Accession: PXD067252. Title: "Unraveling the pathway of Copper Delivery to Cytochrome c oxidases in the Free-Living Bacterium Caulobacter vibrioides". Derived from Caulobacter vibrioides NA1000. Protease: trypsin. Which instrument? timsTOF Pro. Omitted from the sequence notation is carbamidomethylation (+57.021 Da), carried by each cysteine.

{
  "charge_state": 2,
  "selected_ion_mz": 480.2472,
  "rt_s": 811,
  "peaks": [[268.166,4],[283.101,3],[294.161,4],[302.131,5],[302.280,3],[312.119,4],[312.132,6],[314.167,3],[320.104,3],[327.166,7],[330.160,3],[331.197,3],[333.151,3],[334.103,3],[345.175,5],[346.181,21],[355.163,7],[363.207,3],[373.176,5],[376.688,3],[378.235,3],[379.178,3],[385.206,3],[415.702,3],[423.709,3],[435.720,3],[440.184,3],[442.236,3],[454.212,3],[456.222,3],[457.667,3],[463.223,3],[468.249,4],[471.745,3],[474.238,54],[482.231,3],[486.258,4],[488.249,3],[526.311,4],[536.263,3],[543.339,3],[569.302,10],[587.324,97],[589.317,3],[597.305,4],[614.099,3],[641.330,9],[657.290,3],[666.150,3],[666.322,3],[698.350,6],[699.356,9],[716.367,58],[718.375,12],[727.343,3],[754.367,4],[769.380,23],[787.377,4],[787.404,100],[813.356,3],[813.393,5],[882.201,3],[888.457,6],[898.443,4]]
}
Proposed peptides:
1. ATAELQNGR, high, 99%
PTMs: none
Molecular formula: C38H66N14O15
Monoisotopic mass: 958.4832 Da
Bonds covered: 6 of 8
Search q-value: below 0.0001
Protein: Arginine--tRNA ligase (argS, B8H4W0)
Taxon: Caulobacter vibrioides
Matched peaks: 787.404: y7 | 587.324: y5 | 716.367: y6 | 474.238: y4 | 769.380: y7-H2O | 346.181: y3 | 355.163: b4-H2O | 698.350: y6-H2O | 888.457: y8 | 373.176: b4 | 302.131: int(TAE) | 345.175: a4 | 486.258: b5 | 468.249: b5-H2O | 385.206: y7-H2O 2+ | 435.720: y8-H2O 2+ | 314.167: int(AEL)